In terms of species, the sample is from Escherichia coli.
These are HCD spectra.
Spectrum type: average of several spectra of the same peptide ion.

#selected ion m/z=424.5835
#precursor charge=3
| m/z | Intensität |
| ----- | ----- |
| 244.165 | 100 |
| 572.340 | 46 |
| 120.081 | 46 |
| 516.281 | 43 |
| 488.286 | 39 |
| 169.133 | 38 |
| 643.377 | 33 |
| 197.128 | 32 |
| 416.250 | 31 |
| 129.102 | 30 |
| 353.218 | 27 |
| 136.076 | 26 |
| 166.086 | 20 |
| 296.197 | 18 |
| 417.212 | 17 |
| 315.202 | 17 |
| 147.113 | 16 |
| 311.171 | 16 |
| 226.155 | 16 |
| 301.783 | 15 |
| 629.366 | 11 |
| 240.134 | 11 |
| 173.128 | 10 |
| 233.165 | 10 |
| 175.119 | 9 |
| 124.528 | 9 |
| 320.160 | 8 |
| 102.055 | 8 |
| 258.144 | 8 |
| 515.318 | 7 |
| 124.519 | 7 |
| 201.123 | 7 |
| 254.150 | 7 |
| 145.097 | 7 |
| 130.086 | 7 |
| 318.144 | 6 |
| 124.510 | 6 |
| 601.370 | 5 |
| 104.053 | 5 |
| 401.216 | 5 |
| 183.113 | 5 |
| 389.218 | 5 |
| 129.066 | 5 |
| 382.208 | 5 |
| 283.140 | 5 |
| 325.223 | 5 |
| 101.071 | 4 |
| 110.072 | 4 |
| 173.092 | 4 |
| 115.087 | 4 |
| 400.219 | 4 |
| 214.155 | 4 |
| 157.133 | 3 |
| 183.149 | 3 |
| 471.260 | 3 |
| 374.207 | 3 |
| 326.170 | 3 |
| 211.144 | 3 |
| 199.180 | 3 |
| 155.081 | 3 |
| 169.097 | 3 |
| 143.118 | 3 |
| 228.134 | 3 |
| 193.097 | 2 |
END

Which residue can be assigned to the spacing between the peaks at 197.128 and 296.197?
The gap amounts to 99.069; the matching residue is valine (V) at residue mass 99.068.

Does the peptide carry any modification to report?
None.

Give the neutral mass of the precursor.
Neutral mass = 3 × (m/z − 1.00728) = 1270.729 Da.

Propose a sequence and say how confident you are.
PVVGYIAGVTAPK
Assignment confidence: 99%

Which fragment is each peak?
101.071 is int. AG-CO | 129.066 is int. AG | 129.102 is y1-H2O | 130.086 is y1-NH3 | 136.076 is immonium Y | 145.097 is int. TA-CO | 147.113 is y1 | 155.081 is int. TA-H2O | 169.097 is int. AP | 169.133 is a2 | 173.092 is int. TA | 173.128 is int. VT-CO | 183.113 is int. VT-H2O | 197.128 is b2 | 201.123 is int. VT | 226.155 is y2-H2O | 228.134 is int. AGV | 240.134 is int. GVT-H2O | 244.165 is y2 | 258.144 is int. GVT | 296.197 is b3 | 315.202 is y3 | 320.160 is int. VGY | 325.223 is a4 | 353.218 is b4 | 416.250 is y4 | 488.286 is a5 | 515.318 is y5 | 516.281 is b5 | 572.340 is y6 | 601.370 is a6 | 629.366 is b6 | 643.377 is y7

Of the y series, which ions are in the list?
y1, y2, y3, y4, y5, y6 and y7.